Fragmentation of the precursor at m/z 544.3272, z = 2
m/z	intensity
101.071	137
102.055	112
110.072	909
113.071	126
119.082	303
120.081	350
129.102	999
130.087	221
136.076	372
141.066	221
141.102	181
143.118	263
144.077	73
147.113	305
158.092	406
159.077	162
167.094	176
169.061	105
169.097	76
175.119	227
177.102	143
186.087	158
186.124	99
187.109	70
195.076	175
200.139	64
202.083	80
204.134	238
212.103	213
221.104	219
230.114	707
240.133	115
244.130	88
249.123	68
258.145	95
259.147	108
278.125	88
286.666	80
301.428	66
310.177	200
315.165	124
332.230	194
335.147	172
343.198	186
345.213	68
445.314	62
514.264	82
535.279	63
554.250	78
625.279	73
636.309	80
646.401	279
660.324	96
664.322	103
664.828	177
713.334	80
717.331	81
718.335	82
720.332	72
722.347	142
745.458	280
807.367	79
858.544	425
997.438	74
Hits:
#1 TQLVSNLK[+57.0215]K - 70%
Peak labels:
101.071	137	imm. Q
102.055	112	unknown
110.072	909	unknown
113.071	126	unknown
119.082	303	unknown
120.081	350	unknown
129.102	999	y1-H2O
130.087	221	y1-NH3
136.076	372	unknown
141.066	221	unknown
141.102	181	unknown
143.118	263	unknown
144.077	73	unknown
147.113	305	y1
158.092	406	unknown
159.077	162	unknown
167.094	176	unknown
169.061	105	unknown
169.097	76	unknown
175.119	227	unknown
177.102	143	unknown
186.087	158	unknown
186.124	99	unknown
187.109	70	unknown
195.076	175	unknown
200.139	64	unknown
202.083	80	unknown
204.134	238	unknown
212.103	213	b2-H2O
221.104	219	unknown
230.114	707	b2
240.133	115	unknown
244.130	88	unknown
249.123	68	unknown
258.145	95	unknown
259.147	108	unknown
278.125	88	unknown
286.666	80	unknown
301.428	66	unknown
310.177	200	unknown
315.165	124	SNL internal
332.230	194	y2
335.147	172	unknown
343.198	186	b3
345.213	68	unknown
445.314	62	y3
514.264	82	unknown
535.279	63	unknown
554.250	78	unknown
625.279	73	unknown
636.309	80	unknown
646.401	279	unknown
660.324	96	unknown
664.322	103	unknown
664.828	177	unknown
713.334	80	unknown
717.331	81	unknown
718.335	82	unknown
720.332	72	unknown
722.347	142	unknown
745.458	280	y6
807.367	79	unknown
858.544	425	y7
997.438	74	unknown

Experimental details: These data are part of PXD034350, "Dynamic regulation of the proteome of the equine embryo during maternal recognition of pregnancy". Sampled organism(s): Equus caballus. Recorded for this sample: material: embryo (conceptus). Digestion: trypsin. The spectra come from Q Exactive HF, and fragmentation was by HCD.